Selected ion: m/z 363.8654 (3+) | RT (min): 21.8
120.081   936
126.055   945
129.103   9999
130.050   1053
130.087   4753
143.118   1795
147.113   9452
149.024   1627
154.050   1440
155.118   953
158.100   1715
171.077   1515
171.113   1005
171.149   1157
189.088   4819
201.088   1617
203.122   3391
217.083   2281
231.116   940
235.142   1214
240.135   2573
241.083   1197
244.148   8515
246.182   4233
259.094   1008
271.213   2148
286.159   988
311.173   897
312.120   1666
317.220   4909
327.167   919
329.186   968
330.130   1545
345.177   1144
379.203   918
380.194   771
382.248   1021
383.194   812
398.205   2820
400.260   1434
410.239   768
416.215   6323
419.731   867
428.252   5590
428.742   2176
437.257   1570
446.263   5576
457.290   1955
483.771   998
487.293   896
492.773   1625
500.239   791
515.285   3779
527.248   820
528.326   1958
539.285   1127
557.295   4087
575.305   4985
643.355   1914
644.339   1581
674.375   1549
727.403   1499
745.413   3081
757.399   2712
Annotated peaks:
| m/z | ion |
|---|---|
| 129.103 | y1-H2O |
| 130.087 | y1-NH3 |
| 143.118 | int. AV-CO |
| 147.113 | y1 |
| 171.113 | int. AV |
| 189.088 | a2 |
| 201.088 | int. EA |
| 217.083 | b2 |
| 241.083 | int. EE-H2O |
| 246.182 | y2 |
| 259.094 | int. EE |
| 311.173 | int. EKA-H2O |
| 312.120 | int. EEA-H2O |
| 317.220 | y3 |
| 327.167 | b3-H2O |
| 329.186 | int. EKA |
| 330.130 | int. EEA |
| 345.177 | b3 |
| 398.205 | b4-H2O |
| 416.215 | b4 |
| 428.252 | y4-H2O |
| 428.742 | y8-NH3++ |
| 437.257 | y8++ |
| 446.263 | y4 |
| 487.293 | a5 |
| 492.773 | y9-H2O++ |
| 515.285 | b5 |
| 557.295 | y5-H2O |
| 575.305 | y5 |
| 674.375 | y6 |
| 727.403 | y7-H2O |
| 745.413 | y7 |
Putative IDs:
#1 SEKAVEEAVK (near certain, 99%)
Mods: none; Formula: C46H80N12O18; Monoisotopic mass: 1088.5714 Da; Precursor error: +2.8 ppm; Organism: Homo sapiens; Measured neutral mass: 1088.574 Da; Residues whose order the peaks leave open: S1-E2

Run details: Taxonomy: Homo sapiens. The proteins underwent trypsin digestion. Fragment ions were generated by HCD.